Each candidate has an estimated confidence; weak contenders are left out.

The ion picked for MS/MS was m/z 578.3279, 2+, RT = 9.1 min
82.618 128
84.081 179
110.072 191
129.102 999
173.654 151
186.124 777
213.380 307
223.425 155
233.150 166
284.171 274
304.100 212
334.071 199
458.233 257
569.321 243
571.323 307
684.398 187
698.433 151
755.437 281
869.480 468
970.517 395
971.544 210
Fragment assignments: y(2) = 284.17, y(4) = 458.23, y(5) = 571.32, y(6) = 684.40, y(7) = 755.44, y(8) = 869.48, y(9) = 970.52, b(2) = 186.12, b(7) = 698.43, y(1)-H2O = 129.10, p-H2O 2+ = 569.32, imm K-NH3 = 84.08, imm H = 110.07
Hits:
#1 GKTNAIISSHK (confidence 0.99)
Theoretical neutral mass: 1154.6408 Da
Mass error: +0.4 ppm
Share of listed intensity explained: 75%
Bond coverage: 7 of 10
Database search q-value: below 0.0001

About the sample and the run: Source organism: Maribacter sp. MAR_2009_72. Conditions of this sample: strain: MAR_2009_72 (DSM 29384); material: cells; medium: HaHa_100V with 0.3 g/L casamino acids; treatment: galactose; dose: 2 g/L; time: harvest at OD600 0.25. The proteins were cleaved with trypsin. The peptide ions were fragmented by HCD; the mass spectrometer was Q Exactive HF.